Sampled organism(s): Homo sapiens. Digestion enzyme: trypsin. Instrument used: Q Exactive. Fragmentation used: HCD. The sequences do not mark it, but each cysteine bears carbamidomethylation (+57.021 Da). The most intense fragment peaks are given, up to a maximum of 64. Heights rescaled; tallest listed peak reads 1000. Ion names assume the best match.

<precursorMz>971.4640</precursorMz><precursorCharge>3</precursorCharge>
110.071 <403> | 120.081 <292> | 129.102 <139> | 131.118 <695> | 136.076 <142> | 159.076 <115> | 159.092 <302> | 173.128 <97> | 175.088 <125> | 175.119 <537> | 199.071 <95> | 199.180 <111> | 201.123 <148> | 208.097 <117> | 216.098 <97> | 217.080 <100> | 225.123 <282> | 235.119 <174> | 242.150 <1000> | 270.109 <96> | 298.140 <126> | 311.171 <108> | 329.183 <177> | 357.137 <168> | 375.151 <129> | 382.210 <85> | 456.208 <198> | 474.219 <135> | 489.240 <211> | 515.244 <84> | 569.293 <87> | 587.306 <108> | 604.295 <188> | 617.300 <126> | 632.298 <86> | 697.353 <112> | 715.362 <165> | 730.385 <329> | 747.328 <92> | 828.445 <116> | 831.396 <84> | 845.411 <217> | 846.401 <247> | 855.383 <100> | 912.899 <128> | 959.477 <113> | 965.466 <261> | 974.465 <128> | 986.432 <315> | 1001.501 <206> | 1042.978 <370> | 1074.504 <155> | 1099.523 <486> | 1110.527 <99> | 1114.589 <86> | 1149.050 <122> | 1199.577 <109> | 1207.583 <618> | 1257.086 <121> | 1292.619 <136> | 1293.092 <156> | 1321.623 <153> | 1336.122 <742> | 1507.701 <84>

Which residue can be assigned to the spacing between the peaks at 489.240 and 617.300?
The gap comes to 128.060. The residue that fits is glutamine (Q), residue mass 128.059.

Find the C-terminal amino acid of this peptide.
That is arginine (R).

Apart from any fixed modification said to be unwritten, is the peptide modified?
No reportable modification.

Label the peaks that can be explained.
  242.150 b2
  1336.122 y23++
  1207.583 y10
  175.119 y1
  1099.523 y18++
  110.071 imm H
  1042.978 y17++
  730.385 y6
  986.432 y16++
  159.092 imm W
  120.081 imm F
  225.123 b2-NH3
  965.466 parent-H2O+++
  845.411 y7
  489.240 y4
  604.295 y10++
  329.183 b3
  235.119 PH internal
  715.362 b7
  1321.623 y11
  201.123 TV internal
  375.151 SADT internal
  912.899 y15++
  617.300 y5
  1149.050 y19++
  1257.086 y21++
  828.445 b8
  159.076 SA internal
  697.353 b7-H2O
  1199.577 y20++
  311.171 b3-H2O
  217.080 DT internal
  855.383 y14++
  1110.527 y9
  216.098 QS internal
  173.128 TV-CO internal
  199.071 DT-H2O internal
  382.210 b4-H2O
  515.244 b5
  1507.701 y12

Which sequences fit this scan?
LQSADTVIIFDSDWNPHQDLQAQDR - 99%

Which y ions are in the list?
y1, y4, y5, y6, y7, y9, y10, y11, y12, y14, y15, y16, y17, y18, y19, y20, y21 and y23.

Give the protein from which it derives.
SWI/SNF-related matrix-associated actin-dependent regulator of chromatin subfamily A member 4 (SMARCA4, P51532), residues 1165 to 1189.